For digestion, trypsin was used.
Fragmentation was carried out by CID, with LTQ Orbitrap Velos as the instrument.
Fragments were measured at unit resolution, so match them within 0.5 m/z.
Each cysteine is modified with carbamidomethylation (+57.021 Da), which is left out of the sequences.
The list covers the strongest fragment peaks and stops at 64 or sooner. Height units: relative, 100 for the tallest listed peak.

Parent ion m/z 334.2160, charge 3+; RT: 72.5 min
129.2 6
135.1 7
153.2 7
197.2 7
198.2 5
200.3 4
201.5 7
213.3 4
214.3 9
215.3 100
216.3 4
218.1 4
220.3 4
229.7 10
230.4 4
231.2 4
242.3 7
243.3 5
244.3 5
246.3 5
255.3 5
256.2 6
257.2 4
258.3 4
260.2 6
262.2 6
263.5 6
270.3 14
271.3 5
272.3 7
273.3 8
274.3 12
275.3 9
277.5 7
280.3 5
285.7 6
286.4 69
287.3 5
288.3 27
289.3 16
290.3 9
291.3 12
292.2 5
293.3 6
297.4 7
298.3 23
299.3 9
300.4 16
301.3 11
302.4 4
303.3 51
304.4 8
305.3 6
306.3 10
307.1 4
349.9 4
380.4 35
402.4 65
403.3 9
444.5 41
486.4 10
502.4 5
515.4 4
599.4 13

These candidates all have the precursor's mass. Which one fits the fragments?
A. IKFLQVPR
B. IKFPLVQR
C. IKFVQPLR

IKFPLVQR, candidate B.

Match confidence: 99%
Ion assignments: 214.3 a2, 242.3 b2, 300.4 b5^2, 303.3 y2, 380.4 y6^2, 402.4 y3, 403.3 y3 M+1, 444.5 y7^2, 486.4 b4, 515.4 y4, 599.4 b5